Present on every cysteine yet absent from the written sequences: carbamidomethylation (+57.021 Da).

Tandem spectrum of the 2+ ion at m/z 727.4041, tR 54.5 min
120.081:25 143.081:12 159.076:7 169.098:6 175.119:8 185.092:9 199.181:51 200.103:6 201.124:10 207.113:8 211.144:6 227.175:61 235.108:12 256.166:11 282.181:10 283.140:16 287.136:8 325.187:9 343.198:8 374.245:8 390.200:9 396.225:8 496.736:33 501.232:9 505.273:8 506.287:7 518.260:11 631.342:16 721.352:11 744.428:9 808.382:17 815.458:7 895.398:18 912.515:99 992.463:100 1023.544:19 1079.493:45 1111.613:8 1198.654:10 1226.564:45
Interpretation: AALSAQPALLQNEK (confident)
Precursor mass error: +0.0 ppm
Explained intensity: 34%
Cleavages seen: 9 of 13
Species: Solanum lycopersicum
Neutral mass: 1452.794 Da
Order taken from the database: A5-Q6, N12-K14
Peaks accounted for:
143.081 b2
256.166 b3
282.181 internal-PAL
287.136 internal-SAQ
325.187 b4-H2O
343.198 b4
390.200 y3
396.225 b5-H2O
501.232 y4-NH3
518.260 y4
631.342 y5
744.428 y6
815.458 y7
912.515 y8
1023.544 y9-NH3
1111.613 y10
1198.654 y11
Another precursor seems to contribute: ILFSPSSSESAATR (2+), giving y1 175.119, b2 227.175, b3 374.245, y5 505.273, y7 721.352, y8 808.382, y10 992.463, y11 1079.493, y12 1226.564

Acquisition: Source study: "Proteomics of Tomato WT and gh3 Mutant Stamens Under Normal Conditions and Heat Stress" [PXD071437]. Organism: Solanum lycopersicum. Conditions of this sample: strain: Micro-Tom; material: stamens from 10 mm floral buds. Proteolytic enzyme: trypsin. Mass spectrometer used: Q Exactive.